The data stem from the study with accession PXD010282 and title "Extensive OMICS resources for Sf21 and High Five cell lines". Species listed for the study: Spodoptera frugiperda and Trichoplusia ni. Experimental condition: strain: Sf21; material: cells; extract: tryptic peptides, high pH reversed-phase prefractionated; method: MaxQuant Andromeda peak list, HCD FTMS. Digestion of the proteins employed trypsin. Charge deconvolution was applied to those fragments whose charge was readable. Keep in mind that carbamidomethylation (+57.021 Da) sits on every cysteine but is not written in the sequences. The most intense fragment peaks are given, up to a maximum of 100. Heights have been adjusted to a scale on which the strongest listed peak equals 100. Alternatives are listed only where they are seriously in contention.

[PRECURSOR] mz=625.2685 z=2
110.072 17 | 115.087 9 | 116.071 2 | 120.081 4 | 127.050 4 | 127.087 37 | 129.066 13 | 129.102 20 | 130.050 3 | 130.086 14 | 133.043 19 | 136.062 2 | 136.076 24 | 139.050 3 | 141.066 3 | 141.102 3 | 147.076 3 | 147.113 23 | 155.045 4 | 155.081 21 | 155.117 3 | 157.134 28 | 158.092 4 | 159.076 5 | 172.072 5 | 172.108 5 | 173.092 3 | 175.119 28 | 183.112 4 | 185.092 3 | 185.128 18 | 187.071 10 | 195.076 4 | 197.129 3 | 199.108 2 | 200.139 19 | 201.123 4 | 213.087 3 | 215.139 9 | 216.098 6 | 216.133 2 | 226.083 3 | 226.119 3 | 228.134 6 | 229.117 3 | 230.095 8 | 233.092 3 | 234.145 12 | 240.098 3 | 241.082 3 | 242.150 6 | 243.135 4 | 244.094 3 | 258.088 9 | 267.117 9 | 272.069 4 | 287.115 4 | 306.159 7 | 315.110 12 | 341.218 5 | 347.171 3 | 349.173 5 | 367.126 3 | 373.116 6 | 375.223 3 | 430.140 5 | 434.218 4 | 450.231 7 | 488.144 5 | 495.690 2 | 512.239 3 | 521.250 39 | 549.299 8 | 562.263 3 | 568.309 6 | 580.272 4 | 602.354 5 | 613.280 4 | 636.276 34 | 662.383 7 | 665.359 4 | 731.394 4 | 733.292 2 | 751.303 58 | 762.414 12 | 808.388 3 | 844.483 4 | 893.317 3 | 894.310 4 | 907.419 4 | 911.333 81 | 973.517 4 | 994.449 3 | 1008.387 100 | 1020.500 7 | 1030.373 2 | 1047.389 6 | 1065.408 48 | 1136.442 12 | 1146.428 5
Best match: LAGPCDDSQMR (firm, 99%)
Mass error: -0.2 ppm
Bond coverage: 10 of 10
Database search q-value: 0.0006
Annotation:
- y1, 175.119
- y2, 306.159
- y3, 434.218
- y4, 521.250
- y5, 636.276
- y6, 751.303
- y7, 911.333
- y8, 1008.387
- y9, 1065.408
- y10, 1136.442
- b2, 185.128
- b3, 242.150
- y1-NH3, 158.092
- y6-H2O, 733.292
- y7-H2O, 893.317
- y7-NH3, 894.310
- y8-H2O²⁺, 495.690
- y9-H2O, 1047.389
- a2, 157.134
- int GP-CO, 127.087
- int AG, 129.066
- int GP, 155.081
- int SQ, 216.098
- int AGP, 226.119
- int GPC, 315.110
- int PCD, 373.116
- int GPCD, 430.140
- int PCDD, 488.144
- Imm-C(cam), 133.043